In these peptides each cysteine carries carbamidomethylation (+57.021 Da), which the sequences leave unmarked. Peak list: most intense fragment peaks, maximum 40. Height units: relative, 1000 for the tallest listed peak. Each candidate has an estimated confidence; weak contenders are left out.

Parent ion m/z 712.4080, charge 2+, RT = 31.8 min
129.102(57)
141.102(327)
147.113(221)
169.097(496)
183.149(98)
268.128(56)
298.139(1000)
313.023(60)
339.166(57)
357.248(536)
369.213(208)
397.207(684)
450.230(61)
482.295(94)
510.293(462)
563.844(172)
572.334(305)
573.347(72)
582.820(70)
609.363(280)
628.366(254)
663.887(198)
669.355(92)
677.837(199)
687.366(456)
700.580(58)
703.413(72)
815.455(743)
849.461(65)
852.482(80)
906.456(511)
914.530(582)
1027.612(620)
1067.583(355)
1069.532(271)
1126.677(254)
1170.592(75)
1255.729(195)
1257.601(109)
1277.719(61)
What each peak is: y1 (147.113) | y3 (357.248) | y5 (572.334) | y6 (687.366) | y7 (815.455) | y8 (914.530) | y9 (1027.612) | y10 (1126.677) | y10 2+ (563.844) | y11 (1255.729) | y11 2+ (628.366) | y12 2+ (663.887) | b2 (169.097) | b3 (298.139) | b4 (397.207) | b5 (510.293) | b6 (609.363) | b8 (852.482) | b10 (1067.583) | b11 2+ (582.820) | b12 (1277.719) | y1-H2O (129.102) | y6-H2O (669.355) | a2 (141.102) | a4 (369.213) | a5 (482.295) | prec-H2O 2+ (703.413)
Top candidate: PAEVLVKN(+0.98)SQPIK
ID confidence: 0.99
Also possible: none found
PTMs: deamidation on N8 | Monoisotopic mass: 1422.8082 Da | Precursor mass error: -4.8 ppm | Share of listed intensity explained: 84% | Neutral mass: 1422.801 Da | Order taken from the database: S9-Q10

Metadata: The sample under study is from Homo sapiens. How were the ions fragmented? By HCD.